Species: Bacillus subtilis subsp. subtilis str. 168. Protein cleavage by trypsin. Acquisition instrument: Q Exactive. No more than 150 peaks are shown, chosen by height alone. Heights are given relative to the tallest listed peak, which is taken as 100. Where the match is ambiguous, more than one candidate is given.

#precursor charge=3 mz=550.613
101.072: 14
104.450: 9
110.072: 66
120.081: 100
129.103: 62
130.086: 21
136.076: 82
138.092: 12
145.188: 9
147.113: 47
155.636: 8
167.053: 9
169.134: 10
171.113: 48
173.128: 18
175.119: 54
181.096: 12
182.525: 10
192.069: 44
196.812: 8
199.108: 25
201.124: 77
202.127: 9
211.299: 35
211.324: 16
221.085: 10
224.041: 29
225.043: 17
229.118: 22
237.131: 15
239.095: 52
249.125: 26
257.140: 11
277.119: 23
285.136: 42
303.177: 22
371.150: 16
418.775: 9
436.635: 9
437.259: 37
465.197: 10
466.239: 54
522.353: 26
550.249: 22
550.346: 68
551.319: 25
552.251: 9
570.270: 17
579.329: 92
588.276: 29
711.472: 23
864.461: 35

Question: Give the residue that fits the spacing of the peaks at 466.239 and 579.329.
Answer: A residue mass of 113.084, that of leucine or isoleucine (L/I), matches the observed gap of 113.090.

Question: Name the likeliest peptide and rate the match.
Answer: HFTTTPTGDILYQR
Estimated probability: 99%
Alternatives: none

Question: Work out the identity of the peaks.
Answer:
mz,ion
175.12,y1+
303.18,y2+
466.24,y3+
579.33,y4+
864.46,y7+
285.14,b2+
588.28,b5+
570.27,b5-H2O+
257.14,a2+
171.11,int TP-CO
181.10,int TP-H2O
199.11,int TP
201.12,int DI-CO
229.12,int DI
249.13,int FT
101.07,Imm-Q
110.07,Imm-H
120.08,Imm-F
136.08,Imm-Y
202.13,int DI-CO 13C

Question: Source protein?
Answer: HTH-type transcriptional regulator CysL (cysL, P39647), residues 54 to 67.

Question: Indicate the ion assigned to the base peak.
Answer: The m/z 120.081 peak is Imm-F, meaning the immonium ion of phenylalanine.